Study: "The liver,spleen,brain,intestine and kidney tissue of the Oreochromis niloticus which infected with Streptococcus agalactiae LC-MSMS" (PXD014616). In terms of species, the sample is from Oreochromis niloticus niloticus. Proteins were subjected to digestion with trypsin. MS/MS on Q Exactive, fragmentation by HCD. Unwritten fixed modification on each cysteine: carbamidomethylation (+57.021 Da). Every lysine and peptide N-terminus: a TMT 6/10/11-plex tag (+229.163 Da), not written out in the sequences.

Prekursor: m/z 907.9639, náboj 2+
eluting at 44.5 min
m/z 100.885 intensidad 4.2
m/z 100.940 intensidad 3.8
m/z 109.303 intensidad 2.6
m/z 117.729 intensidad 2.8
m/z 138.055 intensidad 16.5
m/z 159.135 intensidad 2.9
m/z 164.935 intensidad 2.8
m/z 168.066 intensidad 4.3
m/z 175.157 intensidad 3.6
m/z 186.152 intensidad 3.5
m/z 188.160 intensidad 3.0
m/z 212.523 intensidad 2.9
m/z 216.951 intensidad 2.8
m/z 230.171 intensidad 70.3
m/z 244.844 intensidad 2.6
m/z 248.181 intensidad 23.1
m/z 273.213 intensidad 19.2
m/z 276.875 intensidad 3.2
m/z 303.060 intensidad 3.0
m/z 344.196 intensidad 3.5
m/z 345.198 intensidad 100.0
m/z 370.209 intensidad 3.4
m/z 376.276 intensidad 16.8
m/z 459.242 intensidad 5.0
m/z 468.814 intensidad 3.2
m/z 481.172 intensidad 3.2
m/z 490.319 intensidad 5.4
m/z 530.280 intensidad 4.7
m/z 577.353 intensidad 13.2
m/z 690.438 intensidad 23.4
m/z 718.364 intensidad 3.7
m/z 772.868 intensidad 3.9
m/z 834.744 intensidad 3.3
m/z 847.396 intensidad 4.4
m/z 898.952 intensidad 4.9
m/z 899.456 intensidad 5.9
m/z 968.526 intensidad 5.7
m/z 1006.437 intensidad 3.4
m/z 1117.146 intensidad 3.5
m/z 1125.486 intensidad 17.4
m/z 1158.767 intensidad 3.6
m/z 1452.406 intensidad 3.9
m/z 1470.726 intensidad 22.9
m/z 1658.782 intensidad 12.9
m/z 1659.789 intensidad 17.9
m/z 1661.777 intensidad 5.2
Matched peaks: 376.276 [y1] | 490.319 [y2] | 577.353 [y3] | 690.438 [y4] | 968.526 [y6] | 1470.726 [y11] | 345.198 [b1] | 459.242 [b2] | 530.280 [b3] | 718.364 [b5] | 847.396 [b6] | 1125.486 [b8] | 898.952 [precursor-H2O++] | 899.456 [precursor-NH3++] | 230.171 [intact tag]
Sequence: N(deam)NASTEYDLSNK, 99%
Chemical formula: C71[13C]8H125N17[15N]2O29
Theoretical neutral mass: 1813.9100 Da
Explained intensity: 63%
Backbone bonds with an ion: 9 of 11
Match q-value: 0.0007
Protein match: Large ribosomal subunit protein uL3 (RPL3, A0A669EXP8)
Protein's organism: Oreochromis niloticus
Precursor neutral mass: 1813.913 Da